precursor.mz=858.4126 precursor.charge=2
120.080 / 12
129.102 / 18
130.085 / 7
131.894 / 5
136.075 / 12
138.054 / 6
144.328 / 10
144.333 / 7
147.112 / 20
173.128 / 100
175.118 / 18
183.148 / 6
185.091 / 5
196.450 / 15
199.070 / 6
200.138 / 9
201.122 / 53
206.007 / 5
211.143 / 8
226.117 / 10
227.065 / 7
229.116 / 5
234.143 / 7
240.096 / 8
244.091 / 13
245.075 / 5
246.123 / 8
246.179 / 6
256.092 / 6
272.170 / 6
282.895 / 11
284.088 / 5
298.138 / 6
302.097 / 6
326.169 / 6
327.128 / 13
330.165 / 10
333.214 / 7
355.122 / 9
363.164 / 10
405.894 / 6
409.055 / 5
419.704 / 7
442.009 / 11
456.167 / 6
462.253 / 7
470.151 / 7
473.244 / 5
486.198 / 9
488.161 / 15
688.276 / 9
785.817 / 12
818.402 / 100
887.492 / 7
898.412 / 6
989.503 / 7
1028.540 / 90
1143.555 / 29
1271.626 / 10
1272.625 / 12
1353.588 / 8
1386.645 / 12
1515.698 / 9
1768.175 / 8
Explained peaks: {"y(1) +K": 147.112, "y(2) +V": 246.179, "y(3) +S": 333.214, "y(4) +E": 462.253, "y(7) +PQM": 818.402, "y(9) +PL": 1028.540, "y(10) +D": 1143.555, "y(12) +GA": 1271.626, "y(13) +D": 1386.645, "y(14) +E": 1515.698, "b(2) +TV": 201.122, "b(3) +E": 330.165, "b(7)": 688.276, "b(9) +PL": 898.412, "y(1)-H2O": 129.102, "y(1)-NH3": 130.085, "a(2)": 173.128, "internal PL-CO": 183.148, "internal PL": 211.143, "internal PQ": 226.117, "internal ED-H2O": 227.065, "internal VE": 229.116, "internal DGA": 244.091, "internal ED": 245.075, "internal EDG-H2O": 284.088, "internal EDG": 302.097, "internal DPL": 326.169, "internal PQME": 486.198, "y(12) M+1": 1272.625}
Putative IDs:
#1 TVEDGADPLPQMESVK (confidence 99%)
Intensity explained: 66% | Backbone bonds with an ion: 10 of 15 | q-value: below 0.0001 | Source protein: Protein phosphatase 1E (PPM1E, A0A671ULI0) | Species: Sparus aurata

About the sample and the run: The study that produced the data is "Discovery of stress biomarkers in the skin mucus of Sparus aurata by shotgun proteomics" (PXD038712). Derived from Sparus aurata. The sample: material: skin mucus; treatment: hypoxia. Enzymatic digestion was performed using trypsin. These spectra were measured on Q Exactive.